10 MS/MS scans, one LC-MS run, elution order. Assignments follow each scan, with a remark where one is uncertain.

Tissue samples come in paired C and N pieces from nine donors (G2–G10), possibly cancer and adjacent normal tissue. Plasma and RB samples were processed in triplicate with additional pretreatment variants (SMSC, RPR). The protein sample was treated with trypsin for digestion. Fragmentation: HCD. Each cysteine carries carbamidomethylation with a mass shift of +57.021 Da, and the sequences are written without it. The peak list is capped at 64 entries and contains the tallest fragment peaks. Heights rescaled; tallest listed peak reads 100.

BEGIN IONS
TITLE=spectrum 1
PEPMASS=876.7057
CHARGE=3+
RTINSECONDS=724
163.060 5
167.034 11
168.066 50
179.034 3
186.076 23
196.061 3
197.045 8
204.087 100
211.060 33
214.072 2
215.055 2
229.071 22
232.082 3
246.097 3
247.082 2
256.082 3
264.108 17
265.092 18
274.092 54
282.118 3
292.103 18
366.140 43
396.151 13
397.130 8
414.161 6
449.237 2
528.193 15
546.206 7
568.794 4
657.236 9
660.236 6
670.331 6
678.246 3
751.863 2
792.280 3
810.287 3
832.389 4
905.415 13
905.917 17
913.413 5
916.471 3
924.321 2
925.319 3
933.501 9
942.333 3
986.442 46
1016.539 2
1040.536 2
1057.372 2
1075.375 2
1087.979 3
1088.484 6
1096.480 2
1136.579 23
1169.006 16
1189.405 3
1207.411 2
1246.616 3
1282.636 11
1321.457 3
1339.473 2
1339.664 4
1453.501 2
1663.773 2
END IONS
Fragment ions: nothing assigned
Hits: none found
Neutral mass: 2627.095 Da

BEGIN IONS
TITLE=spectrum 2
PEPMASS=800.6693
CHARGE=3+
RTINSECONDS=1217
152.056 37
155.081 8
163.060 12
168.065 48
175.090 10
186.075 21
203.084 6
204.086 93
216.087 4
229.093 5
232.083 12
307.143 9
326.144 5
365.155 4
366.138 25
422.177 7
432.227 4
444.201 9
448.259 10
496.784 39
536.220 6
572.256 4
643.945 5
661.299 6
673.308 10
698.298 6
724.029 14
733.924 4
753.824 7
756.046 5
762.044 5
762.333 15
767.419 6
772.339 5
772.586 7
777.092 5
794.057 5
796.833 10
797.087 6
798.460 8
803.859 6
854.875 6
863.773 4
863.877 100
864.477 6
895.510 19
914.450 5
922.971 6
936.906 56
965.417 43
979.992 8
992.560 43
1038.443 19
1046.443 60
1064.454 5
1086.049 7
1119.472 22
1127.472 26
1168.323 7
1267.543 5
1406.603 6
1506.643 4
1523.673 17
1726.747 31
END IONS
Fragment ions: 307.143 y2 | 444.201 y3 | 572.256 y4 | 673.308 y5 | 1064.454 y8 | 661.299 y11++ | 203.084 b2 | 1046.443 y8-H2O | 175.090 a2 | 168.065 ox HexNAc-2H2O | 186.075 ox HexNAc-H2O | 204.086 ox HexNAc | 366.138 ox HexHexNAc | 643.945 Y2+++ | 762.333 Y0++ | 863.877 Y1++ | 936.906 Y1+Fuc++ | 965.417 Y2++ | 1038.443 Y2+Fuc++ | 1127.472 Y4++ | 1523.673 Y0 | 1726.747 Y1 | 229.093 int NN
Hits:
1. AMSGINN[+876.3223]YTQHCK (0.90)
Backbone bonds with an ion: 6 of 12; Neutral mass: 2398.986 Da

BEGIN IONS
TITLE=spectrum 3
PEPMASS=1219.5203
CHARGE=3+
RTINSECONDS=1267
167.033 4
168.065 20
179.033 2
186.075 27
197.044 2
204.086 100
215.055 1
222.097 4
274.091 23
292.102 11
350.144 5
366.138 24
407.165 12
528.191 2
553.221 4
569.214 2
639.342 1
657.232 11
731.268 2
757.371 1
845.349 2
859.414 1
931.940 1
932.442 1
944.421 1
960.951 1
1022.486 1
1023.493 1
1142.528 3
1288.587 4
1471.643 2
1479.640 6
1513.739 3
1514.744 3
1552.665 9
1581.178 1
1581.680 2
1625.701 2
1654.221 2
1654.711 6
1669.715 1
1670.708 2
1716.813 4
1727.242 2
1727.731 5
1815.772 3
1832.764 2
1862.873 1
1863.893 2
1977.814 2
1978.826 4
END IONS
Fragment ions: nothing assigned
Hits: no confident match
Neutral mass: 3655.539 Da

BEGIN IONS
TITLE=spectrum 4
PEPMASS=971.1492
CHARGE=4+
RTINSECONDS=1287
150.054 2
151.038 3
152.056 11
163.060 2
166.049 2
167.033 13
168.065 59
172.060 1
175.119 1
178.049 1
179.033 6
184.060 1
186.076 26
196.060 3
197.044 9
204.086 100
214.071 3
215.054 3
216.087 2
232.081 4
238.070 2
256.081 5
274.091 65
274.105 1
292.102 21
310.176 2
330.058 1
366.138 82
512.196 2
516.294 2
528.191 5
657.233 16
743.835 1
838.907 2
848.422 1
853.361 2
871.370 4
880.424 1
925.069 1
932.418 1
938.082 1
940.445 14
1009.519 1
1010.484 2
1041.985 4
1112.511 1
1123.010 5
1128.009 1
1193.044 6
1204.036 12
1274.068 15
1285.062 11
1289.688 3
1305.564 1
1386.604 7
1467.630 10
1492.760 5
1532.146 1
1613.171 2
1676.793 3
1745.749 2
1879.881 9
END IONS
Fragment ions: nothing assigned
Hits: unassigned
Neutral mass: 3880.568 Da

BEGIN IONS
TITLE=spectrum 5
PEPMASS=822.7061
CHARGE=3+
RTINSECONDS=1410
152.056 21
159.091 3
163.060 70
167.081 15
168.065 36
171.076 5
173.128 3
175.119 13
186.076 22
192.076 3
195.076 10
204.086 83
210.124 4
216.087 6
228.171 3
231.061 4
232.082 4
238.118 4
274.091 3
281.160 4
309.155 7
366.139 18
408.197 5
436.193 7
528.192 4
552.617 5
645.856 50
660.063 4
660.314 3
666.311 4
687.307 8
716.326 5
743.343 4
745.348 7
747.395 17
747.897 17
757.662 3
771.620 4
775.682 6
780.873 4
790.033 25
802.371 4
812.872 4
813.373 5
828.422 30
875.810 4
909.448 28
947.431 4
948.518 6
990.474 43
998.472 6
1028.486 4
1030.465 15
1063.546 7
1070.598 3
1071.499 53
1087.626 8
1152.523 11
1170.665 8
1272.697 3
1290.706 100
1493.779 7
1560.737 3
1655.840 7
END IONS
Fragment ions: 175.119 y1 | 228.171 b2 | 168.065 ox HexNAc-2H2O | 186.076 ox HexNAc-H2O | 204.086 ox HexNAc | 366.139 ox HexHexNAc | 528.192 ox Hex2HexNAc | 552.617 Y3+++ | 645.856 Y1++ | 747.395 Y2++ | 828.422 Y3++ | 909.448 Y4++ | 990.474 Y5++ | 1087.626 Y0 | 1290.706 Y1 | 1493.779 Y2 | 1655.840 Y3 | 747.897 Y2++ M+1
Hits:
1. VKDLMVIN[+1378.4757]R (0.90)
Backbone bonds with an ion: 2 of 8; Neutral mass: 2465.096 Da

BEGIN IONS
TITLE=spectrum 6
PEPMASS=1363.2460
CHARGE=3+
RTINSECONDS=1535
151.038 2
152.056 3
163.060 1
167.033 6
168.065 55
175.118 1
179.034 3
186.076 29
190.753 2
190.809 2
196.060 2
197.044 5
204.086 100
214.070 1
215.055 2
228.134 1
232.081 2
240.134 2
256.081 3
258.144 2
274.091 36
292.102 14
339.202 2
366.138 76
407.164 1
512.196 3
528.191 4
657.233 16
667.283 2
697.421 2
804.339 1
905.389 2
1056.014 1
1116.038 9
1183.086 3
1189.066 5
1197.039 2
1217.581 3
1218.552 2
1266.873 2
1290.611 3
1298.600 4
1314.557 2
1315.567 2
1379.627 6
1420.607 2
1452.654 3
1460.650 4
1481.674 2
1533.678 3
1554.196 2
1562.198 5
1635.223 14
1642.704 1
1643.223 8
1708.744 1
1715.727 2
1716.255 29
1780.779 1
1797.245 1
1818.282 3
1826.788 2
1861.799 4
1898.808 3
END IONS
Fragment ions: 175.118 y1 | 667.283 y6 | 804.339 y7 | 905.389 y8 | 258.144 b3 | 697.421 b7 | 1314.557 y12-NH3 | 240.134 b3-H2O | 339.202 b4-H2O | 168.065 ox HexNAc-2H2O | 186.076 ox HexNAc-H2O | 204.086 ox HexNAc | 274.091 ox NeuAc-H2O | 292.102 ox NeuAc | 366.138 ox HexHexNAc | 512.196 ox HexHexNAcFuc | 528.191 ox Hex2HexNAc | 657.233 ox HexHexNAcNeuAc | 1116.038 Y1++ | 1189.066 Y1+Fuc++ | 1217.581 Y2++ | 1290.611 Y2+Fuc++ | 1298.600 Y3++ | 1379.627 Y4++ | 1460.650 Y5++ | 228.134 int IN | 1315.567 y12-NH3 M+1
Hits:
1. VASVININPN[+2059.7349]TTHSTGSCR (0.90)
Backbone bonds with an ion: 6 of 18; Neutral mass: 4086.716 Da

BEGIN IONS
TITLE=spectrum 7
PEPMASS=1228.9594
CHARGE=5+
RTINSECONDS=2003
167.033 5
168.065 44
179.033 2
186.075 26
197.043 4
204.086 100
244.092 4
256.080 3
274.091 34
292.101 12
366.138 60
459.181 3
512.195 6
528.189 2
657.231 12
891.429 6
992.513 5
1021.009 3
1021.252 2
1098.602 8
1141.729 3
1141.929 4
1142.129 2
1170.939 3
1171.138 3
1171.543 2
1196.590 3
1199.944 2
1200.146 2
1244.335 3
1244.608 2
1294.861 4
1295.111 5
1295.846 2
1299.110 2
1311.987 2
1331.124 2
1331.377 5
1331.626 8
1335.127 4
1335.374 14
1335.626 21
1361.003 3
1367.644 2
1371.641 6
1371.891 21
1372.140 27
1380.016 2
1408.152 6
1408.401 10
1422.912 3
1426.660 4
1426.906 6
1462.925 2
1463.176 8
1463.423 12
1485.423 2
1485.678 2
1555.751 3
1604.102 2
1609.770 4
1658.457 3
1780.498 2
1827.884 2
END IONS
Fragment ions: nothing assigned
Hits: unidentified
Neutral mass: 6139.761 Da

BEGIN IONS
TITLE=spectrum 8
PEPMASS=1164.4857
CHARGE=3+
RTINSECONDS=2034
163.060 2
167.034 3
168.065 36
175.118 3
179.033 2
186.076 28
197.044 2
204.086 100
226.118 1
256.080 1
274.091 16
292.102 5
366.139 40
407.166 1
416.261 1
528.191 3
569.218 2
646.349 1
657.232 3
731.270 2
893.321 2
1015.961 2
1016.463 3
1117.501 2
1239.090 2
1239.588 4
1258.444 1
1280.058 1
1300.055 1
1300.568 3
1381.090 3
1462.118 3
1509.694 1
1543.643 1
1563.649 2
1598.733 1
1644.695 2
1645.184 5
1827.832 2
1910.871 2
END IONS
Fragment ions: 175.118 y1 | 416.261 y3 | 646.349 y5 | 168.065 ox HexNAc-2H2O | 186.076 ox HexNAc-H2O | 204.086 ox HexNAc | 366.139 ox HexHexNAc | 528.191 ox Hex2HexNAc | 1015.961 Y1++ | 1117.501 Y2++ | 1827.832 Y0 | 1016.463 Y1++ M+1
Hits:
1. GTFTDCALANMTEQIR plus an N-glycan near 1664 Da; its composition is open (0.90)
Neutral mass: 3490.435 Da

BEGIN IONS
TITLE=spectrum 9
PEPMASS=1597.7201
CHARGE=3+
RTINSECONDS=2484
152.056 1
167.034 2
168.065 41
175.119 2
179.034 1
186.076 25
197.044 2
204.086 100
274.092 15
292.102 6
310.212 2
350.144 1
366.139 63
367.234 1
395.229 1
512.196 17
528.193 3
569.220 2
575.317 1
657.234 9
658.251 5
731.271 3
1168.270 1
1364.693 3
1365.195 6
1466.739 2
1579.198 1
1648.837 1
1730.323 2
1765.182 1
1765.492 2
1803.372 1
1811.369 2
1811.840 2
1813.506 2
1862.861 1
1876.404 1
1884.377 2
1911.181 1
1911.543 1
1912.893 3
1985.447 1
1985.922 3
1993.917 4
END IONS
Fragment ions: nothing assigned
Hits: none found
Neutral mass: 4790.138 Da

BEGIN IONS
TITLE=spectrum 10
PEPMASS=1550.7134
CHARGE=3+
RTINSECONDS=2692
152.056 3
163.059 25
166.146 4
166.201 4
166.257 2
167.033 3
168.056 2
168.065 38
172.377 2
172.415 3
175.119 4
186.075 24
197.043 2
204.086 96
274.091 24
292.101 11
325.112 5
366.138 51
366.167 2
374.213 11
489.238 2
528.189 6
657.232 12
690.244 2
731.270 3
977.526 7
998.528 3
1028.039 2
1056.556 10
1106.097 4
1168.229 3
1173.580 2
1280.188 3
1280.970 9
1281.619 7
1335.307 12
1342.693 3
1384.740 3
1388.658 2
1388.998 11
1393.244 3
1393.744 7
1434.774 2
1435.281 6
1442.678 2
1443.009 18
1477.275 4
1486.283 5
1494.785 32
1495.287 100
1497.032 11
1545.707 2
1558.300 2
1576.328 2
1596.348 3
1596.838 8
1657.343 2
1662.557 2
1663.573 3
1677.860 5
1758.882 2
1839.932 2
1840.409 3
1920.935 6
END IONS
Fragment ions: 175.119 y1 | 374.213 y3 | 489.238 y4 | 998.528 y9 | 977.526 y18++ | 1028.039 y19++ | 1056.556 y20++ | 1106.097 y21++ | 168.065 ox HexNAc-2H2O | 186.075 ox HexNAc-H2O | 204.086 ox HexNAc | 366.138 ox HexHexNAc | 528.189 ox Hex2HexNAc | 1393.244 Y0++ | 1494.785 Y1++ | 1596.348 Y2++ | 1393.744 Y0++ M+1 | 1495.287 Y1++ M+1 | 1596.838 Y2++ M+1
Hits:
1. LNFSLVGTPLSAFGNLRPVLAEDAQR carrying about 1865 Da of N-glycan of unsettled composition (0.90)
Neutral mass: 4649.118 Da